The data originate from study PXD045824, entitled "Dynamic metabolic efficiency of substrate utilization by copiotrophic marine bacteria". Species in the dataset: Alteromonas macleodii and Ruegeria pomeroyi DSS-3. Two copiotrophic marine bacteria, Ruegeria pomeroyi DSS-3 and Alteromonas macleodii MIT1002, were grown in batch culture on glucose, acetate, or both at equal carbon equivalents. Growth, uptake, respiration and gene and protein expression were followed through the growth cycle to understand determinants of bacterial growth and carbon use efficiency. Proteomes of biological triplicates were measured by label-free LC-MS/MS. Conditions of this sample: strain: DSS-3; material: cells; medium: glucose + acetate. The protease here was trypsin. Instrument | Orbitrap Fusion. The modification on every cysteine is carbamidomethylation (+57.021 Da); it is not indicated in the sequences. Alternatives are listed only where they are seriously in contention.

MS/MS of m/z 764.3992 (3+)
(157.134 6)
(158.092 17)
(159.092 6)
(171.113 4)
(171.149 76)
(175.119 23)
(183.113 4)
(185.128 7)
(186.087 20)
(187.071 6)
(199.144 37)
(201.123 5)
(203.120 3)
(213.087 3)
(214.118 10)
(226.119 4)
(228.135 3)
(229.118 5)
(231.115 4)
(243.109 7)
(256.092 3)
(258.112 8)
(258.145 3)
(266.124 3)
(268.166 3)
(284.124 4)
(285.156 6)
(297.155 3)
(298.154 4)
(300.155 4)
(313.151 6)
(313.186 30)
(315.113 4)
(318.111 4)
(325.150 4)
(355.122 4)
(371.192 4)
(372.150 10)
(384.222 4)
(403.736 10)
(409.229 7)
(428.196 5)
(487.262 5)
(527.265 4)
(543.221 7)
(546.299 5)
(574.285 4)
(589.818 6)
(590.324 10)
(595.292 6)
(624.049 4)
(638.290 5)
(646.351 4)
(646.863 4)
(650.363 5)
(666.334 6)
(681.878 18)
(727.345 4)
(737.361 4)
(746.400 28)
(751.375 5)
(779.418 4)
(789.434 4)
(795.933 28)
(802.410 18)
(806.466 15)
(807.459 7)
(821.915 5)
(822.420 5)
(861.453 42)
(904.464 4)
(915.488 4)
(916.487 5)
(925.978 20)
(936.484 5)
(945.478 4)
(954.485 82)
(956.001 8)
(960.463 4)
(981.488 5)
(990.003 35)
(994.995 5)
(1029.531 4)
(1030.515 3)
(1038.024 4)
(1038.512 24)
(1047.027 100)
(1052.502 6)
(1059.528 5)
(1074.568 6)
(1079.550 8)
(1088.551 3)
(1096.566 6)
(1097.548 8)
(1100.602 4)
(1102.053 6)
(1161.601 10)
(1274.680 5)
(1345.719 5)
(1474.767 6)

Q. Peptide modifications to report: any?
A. No, nothing to report.

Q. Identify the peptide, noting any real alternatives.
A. {"VVNAGEMVEALSGLDRFNLTR": "99%"}

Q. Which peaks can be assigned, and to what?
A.
157.134,int AL-CO
158.092,y1-NH3
171.113,int GL
171.149,a2
175.119,y1
183.113,int LS-H2O
185.128,int AL
186.087,int NA
187.071,int GE
199.144,b2
201.123,int LS
203.120,int MV-CO
214.118,int VN
228.135,int NL
229.118,int VE
231.115,int MV
243.109,int NAG
258.145,int LSG
285.156,int VNA
300.155,int VEA
313.186,b3
318.111,int GEM
372.150,int NAGE
384.222,b4
403.736,y6 2+
546.299,y9 2+
589.818,y10 2+
646.351,y11 2+
650.363,y5
681.878,y12 2+
746.400,y13 2+
789.434,y6-NH3
795.933,y14 2+
806.466,y6
861.453,y15 2+
904.464,y7-NH3
925.978,y16 2+
945.478,y17-H2O 2+
954.485,y17 2+
981.488,y18-NH3 2+
990.003,y18 2+
1038.024,y19-H2O 2+
1038.512,y19-NH3 2+
1047.027,y19 2+
1074.568,y9-NH3
1096.566,y20 2+
1161.601,y10-NH3
1274.680,y11-NH3
1345.719,y12-NH3
1474.767,y13-NH3

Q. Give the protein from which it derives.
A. Nodulation protein NodH (SPO0034, Q5LWI6, Ruegeria pomeroyi), residues 216 to 236.